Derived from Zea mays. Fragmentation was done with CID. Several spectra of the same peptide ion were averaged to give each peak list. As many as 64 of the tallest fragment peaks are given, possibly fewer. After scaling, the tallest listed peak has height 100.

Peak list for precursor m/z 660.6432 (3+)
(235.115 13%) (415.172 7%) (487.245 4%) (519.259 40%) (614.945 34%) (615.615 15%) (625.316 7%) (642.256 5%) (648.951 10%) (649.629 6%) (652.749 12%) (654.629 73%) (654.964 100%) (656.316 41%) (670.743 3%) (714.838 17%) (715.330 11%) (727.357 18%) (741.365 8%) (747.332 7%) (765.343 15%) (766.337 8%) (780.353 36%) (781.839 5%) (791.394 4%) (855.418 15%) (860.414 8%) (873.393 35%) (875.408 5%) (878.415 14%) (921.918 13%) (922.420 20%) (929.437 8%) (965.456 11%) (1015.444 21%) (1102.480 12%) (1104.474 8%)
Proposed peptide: HPWMVNLSC[Carbamidomethyl]QAHC[Carbamidomethyl]LAR
Confidence in the match: confident
Mods: carbamidomethylation on C9 and carbamidomethylation on C13
Cleavages seen: 11 of 15
Order not fixed by the main ion series: V5-N6, C13-R16
Fragment matches:
* 235.12 = b2
* 415.17 = int(PWM)
* 519.26 = y4
* 614.95 = y15^3
* 654.63 = precursor-18^3
* 654.96 = precursor-17^3
* 656.32 = y5
* 714.84 = y12^2
* 715.33 = y12^2 iso1
* 727.36 = y6
* 741.37 = int(PWMVNL)
* 747.33 = b6-18
* 765.34 = b6
* 766.34 = b6 iso1
* 780.35 = y13^2
* 855.42 = y7
* 860.41 = b7-18
* 873.39 = y14^2
* 878.42 = b7
* 921.92 = y15^2
* 922.42 = y15^2 iso1
* 965.46 = b8
* 1015.44 = y8
* 1102.48 = y9